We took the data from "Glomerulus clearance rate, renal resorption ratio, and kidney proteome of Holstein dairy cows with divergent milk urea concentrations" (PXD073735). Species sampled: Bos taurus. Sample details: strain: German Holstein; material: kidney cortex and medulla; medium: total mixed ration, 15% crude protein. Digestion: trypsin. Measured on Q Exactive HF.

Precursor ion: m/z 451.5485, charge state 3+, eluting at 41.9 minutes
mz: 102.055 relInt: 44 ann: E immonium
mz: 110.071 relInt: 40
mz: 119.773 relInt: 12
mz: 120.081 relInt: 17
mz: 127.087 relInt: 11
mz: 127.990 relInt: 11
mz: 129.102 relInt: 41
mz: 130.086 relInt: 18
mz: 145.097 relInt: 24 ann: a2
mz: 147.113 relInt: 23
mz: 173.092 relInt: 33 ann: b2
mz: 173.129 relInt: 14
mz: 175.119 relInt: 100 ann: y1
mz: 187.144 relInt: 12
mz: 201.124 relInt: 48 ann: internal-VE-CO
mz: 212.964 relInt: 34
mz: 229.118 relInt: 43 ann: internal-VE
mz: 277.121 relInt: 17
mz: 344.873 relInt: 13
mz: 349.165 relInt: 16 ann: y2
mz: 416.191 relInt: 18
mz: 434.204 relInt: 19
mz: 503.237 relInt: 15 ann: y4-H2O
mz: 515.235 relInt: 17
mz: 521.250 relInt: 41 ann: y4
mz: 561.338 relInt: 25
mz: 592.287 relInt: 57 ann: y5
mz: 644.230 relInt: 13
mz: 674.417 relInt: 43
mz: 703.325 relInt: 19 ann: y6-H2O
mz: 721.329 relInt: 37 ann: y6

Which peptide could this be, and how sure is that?
#1 ATAMSAVEAATC[Propionamide]R (confidence 0.99)